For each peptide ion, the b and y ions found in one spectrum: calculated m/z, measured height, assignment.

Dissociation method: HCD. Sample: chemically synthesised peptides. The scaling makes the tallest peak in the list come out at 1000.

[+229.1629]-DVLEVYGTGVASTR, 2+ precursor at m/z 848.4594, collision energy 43
<pre>
175.119 -> 380 (y1)
276.167 -> 40 (y2)
345.197 -> 1000 (b1)
363.199 -> 40 (y3)
434.236 -> 60 (y4)
444.266 -> 370 (b2)
533.304 -> 40 (y5)
557.350 -> 290 (b3)
590.326 -> 80 (y6)
686.392 -> 630 (b4)
691.373 -> 50 (y7)
748.395 -> 130 (y8)
785.461 -> 320 (b5)
911.458 -> 130 (y9)
948.524 -> 90 (b6)
1005.545 -> 70 (b7)
1010.527 -> 130 (y10)
1139.569 -> 80 (y11)
1252.653 -> 80 (y12)
1351.722 -> 120 (y13)
</pre>

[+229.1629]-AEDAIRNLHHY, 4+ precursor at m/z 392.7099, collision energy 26
<pre>
182.081 -> 170 (y1)
228.603 -> 40 (y3++)
285.145 -> 50 (y4++)
301.207 -> 950 (b1)
318.175 -> 40 (y7+++)
319.140 -> 440 (y2)
341.854 -> 250 (y8+++)
380.197 -> 80 (y9+++)
420.217 -> 180 (y6++)
430.250 -> 710 (b2)
443.253 -> 100 (b6++)
456.199 -> 190 (y3)
476.759 -> 600 (y7++)
500.275 -> 280 (b7++)
512.278 -> 400 (y8++)
545.277 -> 1000 (b3)
556.817 -> 100 (b8++)
569.283 -> 20 (y4)
569.791 -> 360 (y9++)
625.346 -> 560 (b9++)
</pre>

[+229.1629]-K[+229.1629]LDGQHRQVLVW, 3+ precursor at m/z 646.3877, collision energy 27
<pre>
205.097 -> 457 (y1)
294.218 -> 57 (b1++)
304.166 -> 171 (y2)
350.760 -> 57 (b2++)
408.273 -> 1000 (b3++)
436.784 -> 29 (b4++)
469.272 -> 29 (y7++)
500.813 -> 57 (b5++)
516.318 -> 114 (y4)
561.812 -> 57 (y9++)
587.428 -> 29 (b1)
711.422 -> 29 (b8++)
760.957 -> 143 (b9++)
815.539 -> 86 (b3)
817.499 -> 486 (b10++)
867.033 -> 429 (b11++)
937.537 -> 29 (y7)
1122.617 -> 200 (y9)
</pre>